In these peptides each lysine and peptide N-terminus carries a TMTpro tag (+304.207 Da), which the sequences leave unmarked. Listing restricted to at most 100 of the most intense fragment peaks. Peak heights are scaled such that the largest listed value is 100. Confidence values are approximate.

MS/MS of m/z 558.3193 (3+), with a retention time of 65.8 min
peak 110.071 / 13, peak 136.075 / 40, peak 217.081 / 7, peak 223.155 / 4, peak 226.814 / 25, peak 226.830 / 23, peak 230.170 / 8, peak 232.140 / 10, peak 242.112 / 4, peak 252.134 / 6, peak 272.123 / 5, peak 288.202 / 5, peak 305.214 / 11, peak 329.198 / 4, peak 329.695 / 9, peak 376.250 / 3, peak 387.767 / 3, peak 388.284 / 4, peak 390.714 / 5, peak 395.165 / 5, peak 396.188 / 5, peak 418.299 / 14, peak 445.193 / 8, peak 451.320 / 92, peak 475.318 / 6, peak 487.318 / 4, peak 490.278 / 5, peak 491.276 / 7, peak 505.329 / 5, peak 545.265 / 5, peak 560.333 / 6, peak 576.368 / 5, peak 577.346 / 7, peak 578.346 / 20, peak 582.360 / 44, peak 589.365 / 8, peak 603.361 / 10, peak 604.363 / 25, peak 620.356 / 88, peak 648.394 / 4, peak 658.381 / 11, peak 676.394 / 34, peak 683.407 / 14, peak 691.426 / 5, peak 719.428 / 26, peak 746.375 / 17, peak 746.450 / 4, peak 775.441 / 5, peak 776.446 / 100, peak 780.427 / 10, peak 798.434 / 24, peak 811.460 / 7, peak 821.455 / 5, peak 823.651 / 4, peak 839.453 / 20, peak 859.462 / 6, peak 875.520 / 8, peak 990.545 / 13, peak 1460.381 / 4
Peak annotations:
217.081 internal DT
272.123 internal DVG
305.214 whole tag
390.714 y4-H2O(2+)
418.299 b1
451.320 y1
487.318 b2-H2O
505.329 b2
582.360 y2
620.356 b3
683.407 y3
691.426 a4
719.428 b4
776.446 b5
780.427 y4-H2O
798.434 y4
875.520 b6
990.545 b7
Candidate sequences:
1. LSDVGVDTMK (secure)
PTMs: only the fixed ones | Elemental formula: C60[13C]14H127N13[15N]4O23S | Precursor mass error: -0.1 ppm | Matched intensity: 54% | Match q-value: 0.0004 | Order not fixed by the main ion series: none

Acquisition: Protein cleavage by trypsin. Spectra were acquired on Orbitrap Fusion Lumos.